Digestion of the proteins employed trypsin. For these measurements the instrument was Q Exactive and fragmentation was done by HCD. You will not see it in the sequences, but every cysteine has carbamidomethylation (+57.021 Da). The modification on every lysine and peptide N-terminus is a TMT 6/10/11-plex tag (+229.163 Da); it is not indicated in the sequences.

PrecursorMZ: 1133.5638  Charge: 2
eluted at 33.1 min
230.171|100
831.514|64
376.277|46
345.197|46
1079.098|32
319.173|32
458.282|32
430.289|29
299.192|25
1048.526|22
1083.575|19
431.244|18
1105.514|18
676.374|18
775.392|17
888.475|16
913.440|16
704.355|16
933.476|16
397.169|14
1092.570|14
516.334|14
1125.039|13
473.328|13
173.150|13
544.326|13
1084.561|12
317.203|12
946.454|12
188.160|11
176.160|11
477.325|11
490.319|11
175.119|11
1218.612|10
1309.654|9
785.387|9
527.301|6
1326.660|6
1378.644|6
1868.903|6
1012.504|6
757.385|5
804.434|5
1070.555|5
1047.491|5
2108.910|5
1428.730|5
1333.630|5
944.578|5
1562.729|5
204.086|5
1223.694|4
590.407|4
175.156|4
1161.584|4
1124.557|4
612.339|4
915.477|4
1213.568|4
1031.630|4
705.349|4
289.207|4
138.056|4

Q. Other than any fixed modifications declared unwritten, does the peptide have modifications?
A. None to report.

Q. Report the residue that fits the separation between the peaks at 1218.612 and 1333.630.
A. It works out to 115.018, which fits aspartate (D) (residue mass 115.027).

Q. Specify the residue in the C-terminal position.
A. K, lysine.

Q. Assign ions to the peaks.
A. tag ion = 230.171; a1 = 289.207; b1 = 317.203; y1 = 376.277; b2 = 431.244; y2 = 490.319; a3 = 516.334; b3-NH3 = 527.301; b3 = 544.326; y4 = 676.374; b4 = 704.355; b5-H2O = 757.385; b5 = 775.392; y5 = 804.434; b6 = 888.475; y6-H2O = 915.477; y6 = 933.476; b7 = 1048.526; y8 = 1105.514; precursor-H2O²⁺ = 1124.557; precursor-NH3²⁺ = 1125.039; b8 = 1161.584; b9 = 1218.612; b10 = 1333.630; y10 = 1378.644; y12 = 1562.729

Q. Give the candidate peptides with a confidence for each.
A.
1) SNLCALCIGDEQGENK - 99%

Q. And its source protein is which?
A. Lactotransferrin (LTF, P02788), residues 520 to 535.

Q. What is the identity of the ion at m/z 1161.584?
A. The signal at m/z 1161.584 is annotated b8: the first 8 residues (SNLCALCI), charge 1+.